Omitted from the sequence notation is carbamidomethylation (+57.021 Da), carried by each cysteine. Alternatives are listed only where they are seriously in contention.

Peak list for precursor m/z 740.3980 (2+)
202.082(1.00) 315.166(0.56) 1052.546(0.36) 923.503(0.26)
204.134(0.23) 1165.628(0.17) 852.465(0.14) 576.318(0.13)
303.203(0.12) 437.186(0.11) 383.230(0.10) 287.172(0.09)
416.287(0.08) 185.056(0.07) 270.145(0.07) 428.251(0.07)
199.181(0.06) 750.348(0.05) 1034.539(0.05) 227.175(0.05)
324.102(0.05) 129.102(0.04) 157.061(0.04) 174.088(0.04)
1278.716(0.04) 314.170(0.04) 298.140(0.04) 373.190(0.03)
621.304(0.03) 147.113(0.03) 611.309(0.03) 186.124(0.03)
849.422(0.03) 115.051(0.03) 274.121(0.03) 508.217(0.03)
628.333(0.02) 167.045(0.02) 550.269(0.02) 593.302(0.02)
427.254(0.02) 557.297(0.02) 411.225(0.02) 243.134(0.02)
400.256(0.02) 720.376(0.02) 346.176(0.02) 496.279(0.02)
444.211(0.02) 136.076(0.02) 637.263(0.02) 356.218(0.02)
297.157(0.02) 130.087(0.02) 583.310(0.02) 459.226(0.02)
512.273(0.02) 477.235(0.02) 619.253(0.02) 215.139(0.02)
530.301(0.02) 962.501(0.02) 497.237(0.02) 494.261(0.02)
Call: SNLLEALYCLVGK (99%)
PTMs: only the fixed ones
Elemental formula: C66H110N16O20S
Precursor error: +0.8 ppm
Bonds covered: 10 of 12
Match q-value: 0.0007
Residues whose order the peaks leave open: S1-N2, L7-Y8
What each peak is:
| m/z | ion |
|---|---|
| 129.102 | y1-18 |
| 130.087 | y1-17 |
| 136.076 | immonium Y |
| 147.113 | y1 |
| 174.088 | a2 |
| 185.056 | b2-17 |
| 186.124 | y2-18 |
| 199.181 | int. LL-28 |
| 202.082 | b2 |
| 204.134 | y2 |
| 215.139 | int. LE-28 |
| 227.175 | int. LL |
| 243.134 | int. LE |
| 274.121 | int. CL |
| 287.172 | a3 |
| 297.157 | b3-18 |
| 298.140 | b3-17 |
| 303.203 | y3 |
| 314.170 | int. LEA |
| 315.166 | b3 |
| 324.102 | int. YC |
| 356.218 | int. LLE |
| 373.190 | int. CLV |
| 400.256 | a4 |
| 411.225 | b4-17 |
| 416.287 | y4 |
| 427.254 | int. LLEA |
| 428.251 | b4 |
| 437.186 | int. LYC |
| 477.235 | int. EALY |
| 550.269 | int. LYCL |
| 557.297 | b5 |
| 576.318 | y5 |
| 611.309 | b6-17 |
| 628.333 | b6 |
| 852.465 | y7 |
| 923.503 | y8 |
| 1034.539 | y9-18 |
| 1052.546 | y9 |
| 1165.628 | y10 |
| 1278.716 | y11 |

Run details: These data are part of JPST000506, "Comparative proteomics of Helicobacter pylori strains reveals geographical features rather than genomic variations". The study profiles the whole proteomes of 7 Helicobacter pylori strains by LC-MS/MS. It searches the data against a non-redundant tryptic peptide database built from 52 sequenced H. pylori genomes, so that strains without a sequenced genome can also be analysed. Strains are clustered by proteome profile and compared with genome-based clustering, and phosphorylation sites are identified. Recorded for this sample: organism: Helicobacter pylori. The protein sample was treated with trypsin for digestion.